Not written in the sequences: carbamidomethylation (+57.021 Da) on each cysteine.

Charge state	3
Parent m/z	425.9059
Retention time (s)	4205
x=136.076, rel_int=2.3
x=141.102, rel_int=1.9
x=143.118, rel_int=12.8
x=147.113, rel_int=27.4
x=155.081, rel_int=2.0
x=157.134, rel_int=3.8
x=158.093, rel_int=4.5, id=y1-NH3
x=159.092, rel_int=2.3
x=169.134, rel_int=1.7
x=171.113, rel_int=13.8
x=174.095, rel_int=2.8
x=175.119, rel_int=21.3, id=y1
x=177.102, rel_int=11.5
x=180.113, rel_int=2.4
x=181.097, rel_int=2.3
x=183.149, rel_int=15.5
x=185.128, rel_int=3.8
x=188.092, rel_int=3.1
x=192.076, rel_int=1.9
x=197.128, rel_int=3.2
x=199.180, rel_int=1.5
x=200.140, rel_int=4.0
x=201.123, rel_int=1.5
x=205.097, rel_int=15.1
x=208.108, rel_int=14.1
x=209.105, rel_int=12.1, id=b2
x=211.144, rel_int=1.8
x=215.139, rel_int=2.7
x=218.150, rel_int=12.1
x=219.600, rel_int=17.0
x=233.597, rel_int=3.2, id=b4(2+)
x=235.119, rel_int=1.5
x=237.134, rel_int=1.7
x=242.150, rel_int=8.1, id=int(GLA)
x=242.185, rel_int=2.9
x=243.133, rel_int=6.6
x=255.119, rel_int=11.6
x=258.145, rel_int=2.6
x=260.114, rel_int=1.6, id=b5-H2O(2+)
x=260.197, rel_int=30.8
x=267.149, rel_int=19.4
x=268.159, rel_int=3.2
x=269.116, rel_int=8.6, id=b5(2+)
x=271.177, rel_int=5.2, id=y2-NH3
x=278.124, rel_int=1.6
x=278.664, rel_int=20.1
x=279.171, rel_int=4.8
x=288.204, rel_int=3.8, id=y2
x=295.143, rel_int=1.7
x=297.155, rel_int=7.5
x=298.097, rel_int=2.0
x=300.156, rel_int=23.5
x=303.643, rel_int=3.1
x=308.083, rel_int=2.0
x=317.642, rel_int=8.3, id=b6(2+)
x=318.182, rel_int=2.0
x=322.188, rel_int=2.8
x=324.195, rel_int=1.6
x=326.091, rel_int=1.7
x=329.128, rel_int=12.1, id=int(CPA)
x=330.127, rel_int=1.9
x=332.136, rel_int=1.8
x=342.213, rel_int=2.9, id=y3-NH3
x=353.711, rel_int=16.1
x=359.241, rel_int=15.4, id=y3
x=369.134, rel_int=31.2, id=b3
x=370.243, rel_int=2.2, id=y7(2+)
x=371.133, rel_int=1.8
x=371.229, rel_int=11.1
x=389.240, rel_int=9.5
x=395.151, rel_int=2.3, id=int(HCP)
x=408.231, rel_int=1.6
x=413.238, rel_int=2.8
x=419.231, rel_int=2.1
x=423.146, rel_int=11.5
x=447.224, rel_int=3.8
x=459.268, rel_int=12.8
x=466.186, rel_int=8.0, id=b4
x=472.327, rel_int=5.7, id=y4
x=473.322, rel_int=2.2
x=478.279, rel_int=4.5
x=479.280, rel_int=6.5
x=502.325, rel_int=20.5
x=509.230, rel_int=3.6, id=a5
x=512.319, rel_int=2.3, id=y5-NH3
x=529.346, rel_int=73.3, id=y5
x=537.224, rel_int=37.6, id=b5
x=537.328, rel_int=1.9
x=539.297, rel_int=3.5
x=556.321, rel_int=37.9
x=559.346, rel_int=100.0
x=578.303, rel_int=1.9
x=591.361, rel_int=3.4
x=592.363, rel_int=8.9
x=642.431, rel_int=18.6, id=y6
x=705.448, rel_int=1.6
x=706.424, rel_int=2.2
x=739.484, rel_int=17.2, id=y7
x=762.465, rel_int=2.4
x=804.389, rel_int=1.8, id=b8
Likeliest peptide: AHCPAPIGLALR
Confidence in the match: 99%
Not ruled out: nothing close
Modifications: only the fixed ones; Molecular formula: C56H94N18O14S; Calculated mass: 1274.6918 Da; Error: +3.2 ppm; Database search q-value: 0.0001; Precursor neutral mass: 1274.696 Da

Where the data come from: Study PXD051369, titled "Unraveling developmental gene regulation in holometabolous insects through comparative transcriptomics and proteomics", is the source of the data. Sample organism: Bombyx mori. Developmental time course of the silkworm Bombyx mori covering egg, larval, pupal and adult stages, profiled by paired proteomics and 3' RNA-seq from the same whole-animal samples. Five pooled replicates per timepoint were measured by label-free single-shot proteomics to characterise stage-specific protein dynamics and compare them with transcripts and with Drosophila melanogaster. Recorded for this sample: material: whole animal; time: egg, freshly laid (white); stage: egg. The protease here was trypsin. For these measurements the instrument was Orbitrap Exploris 480 and fragmentation was done by HCD.